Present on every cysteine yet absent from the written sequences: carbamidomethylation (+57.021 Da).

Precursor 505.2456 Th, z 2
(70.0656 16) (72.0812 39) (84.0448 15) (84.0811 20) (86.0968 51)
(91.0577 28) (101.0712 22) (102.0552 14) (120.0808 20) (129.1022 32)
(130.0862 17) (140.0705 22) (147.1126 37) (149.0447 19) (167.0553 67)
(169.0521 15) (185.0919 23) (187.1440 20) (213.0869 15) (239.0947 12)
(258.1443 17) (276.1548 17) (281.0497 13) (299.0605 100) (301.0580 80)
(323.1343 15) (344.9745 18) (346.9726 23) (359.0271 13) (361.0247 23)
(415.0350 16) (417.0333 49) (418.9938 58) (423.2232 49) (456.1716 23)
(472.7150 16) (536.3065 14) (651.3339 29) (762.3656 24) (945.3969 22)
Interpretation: ETQDIFEK, 99%
Mods: none
Chemical formula: C44H68N10O17
Theoretical neutral mass: 1008.4764 Da
Precursor error: +0.3 ppm
Bond coverage: 5 of 7
Protein: Putative FeS cluster assembly protein sufD (sufD, A0A060HQN8)
Position in protein: 461-468
Peaks accounted for:
y1 147.1126
y2 276.1548
y3 423.2232
y4 536.3065
y5 651.3339
y1-H2O 129.1022
y1-NH3 130.0862
y2-H2O 258.1443
y6-NH3 762.3656
b2-H2O 213.0869
b4-H2O 456.1716
a1 102.0552
E-H2O immonium 84.0448
K-NH3 immonium 84.0811
L/I immonium 86.0968
Q immonium 101.0712
F immonium 120.0808

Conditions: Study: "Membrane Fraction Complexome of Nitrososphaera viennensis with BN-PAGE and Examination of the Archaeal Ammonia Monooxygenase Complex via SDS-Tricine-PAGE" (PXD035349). In terms of species, the sample is from Nitrososphaera viennensis EN76. Sample conditions: strain: EN76; material: membrane fraction; medium: freshwater medium with ammonium chloride and pyruvate; setting: continuous bioreactor culture; extract: n-dodecyl-beta-D-maltoside solubilised membrane proteins, gel bands. Digested with trypsin. MS used: Q Exactive HF. Multiply charged fragments may be listed at their singly charged m/z, since the data were charge-deconvoluted.